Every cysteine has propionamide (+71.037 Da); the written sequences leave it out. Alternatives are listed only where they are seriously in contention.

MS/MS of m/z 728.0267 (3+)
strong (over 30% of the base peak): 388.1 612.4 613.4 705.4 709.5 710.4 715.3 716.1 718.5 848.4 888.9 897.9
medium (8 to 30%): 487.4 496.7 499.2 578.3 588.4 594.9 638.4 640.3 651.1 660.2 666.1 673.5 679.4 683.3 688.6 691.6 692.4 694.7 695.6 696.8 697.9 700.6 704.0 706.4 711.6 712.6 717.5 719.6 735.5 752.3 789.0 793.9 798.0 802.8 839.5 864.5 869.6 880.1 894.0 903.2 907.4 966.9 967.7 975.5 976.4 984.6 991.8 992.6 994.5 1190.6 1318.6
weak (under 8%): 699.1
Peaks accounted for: [(388.1, "y4"), (487.4, "y5 +V"), (588.4, "y6 +T"), (735.5, "y7 +F"), (864.5, "y8 +E"), (992.6, "y9 +Q"), (594.9, "y11 2+ +PV"), (638.4, "y12 2+ +S"), (695.6, "y13 2+ +N"), (752.3, "y15 2+ +GG"), (903.2, "y18 2+ +GE(me)T"), (984.6, "y19 2+ +Y"), (578.3, "b5"), (679.4, "b6 +T"), (907.4, "b9 +GGN"), (994.5, "b10 +S"), (1190.6, "b12 +PV"), (1318.6, "b13 +Q"), (660.2, "b13 2+"), (798.0, "b15 2+ +EF"), (848.4, "b16 2+ +T"), (897.9, "b17 2+ +V"), (651.1, "b13-H2O 2+"), (789.0, "b15-H2O 2+"), (839.5, "b16-H2O 2+")]
First choice: ITYGE(me)TGGNSPVQEFTVPGSK
Estimated confidence: good
PTMs: methylation on E5; Elemental formula: C96H148N24O34; Mass error: -0.3 ppm; Explained intensity: 38%; Cleavages seen: 13 of 20; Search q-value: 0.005; Measured neutral mass: 2181.058 Da

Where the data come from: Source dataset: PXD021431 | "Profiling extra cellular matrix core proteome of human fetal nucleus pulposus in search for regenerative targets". Sample species: Homo sapiens. The sample: material: nucleus pulposus tissue; extract: total protein (RIPA and 2% SDS), SDS-PAGE pre-fractionated. For digestion, trypsin was used. The fragmentation method was CID, and the measurements were made on LTQ Orbitrap Velos. The fragment scans are low resolution (about ±0.5 m/z).